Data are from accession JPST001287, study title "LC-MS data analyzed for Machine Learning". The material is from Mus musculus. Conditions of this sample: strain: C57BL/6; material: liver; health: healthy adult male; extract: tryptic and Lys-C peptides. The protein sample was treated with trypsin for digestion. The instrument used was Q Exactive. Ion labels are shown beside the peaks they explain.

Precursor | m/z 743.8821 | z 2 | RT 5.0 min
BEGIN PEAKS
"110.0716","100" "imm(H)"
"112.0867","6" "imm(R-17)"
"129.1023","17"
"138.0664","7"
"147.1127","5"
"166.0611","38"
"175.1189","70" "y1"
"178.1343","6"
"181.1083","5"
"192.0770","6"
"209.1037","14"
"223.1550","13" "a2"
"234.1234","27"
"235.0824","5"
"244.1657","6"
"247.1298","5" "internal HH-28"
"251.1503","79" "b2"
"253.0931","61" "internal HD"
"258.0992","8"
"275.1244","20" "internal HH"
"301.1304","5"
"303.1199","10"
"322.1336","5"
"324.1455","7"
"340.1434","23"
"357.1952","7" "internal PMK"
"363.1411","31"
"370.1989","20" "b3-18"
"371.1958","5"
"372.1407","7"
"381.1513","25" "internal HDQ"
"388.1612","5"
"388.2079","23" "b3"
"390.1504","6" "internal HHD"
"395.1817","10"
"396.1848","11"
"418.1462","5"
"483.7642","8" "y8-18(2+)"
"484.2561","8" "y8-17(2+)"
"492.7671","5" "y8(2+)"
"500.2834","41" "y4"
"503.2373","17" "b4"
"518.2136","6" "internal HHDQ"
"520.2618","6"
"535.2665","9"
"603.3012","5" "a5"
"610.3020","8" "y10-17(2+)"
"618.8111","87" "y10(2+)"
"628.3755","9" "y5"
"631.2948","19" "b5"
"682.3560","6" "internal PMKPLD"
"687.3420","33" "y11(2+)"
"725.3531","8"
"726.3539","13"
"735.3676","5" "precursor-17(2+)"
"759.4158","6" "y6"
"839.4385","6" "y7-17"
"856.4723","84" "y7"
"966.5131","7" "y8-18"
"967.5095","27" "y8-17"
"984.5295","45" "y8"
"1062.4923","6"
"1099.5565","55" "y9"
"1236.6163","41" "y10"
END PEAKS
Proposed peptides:
#1 IHHDQPMKPLDR, 0.99
Modifications: none | Calculated mass: 1485.7511 Da | Precursor error: -1.0 ppm | Explained intensity: 76% | Backbone bonds with an ion: 9 of 11 | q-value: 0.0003 | Observed mass: 1485.750 Da | Order taken from the database: P9-D11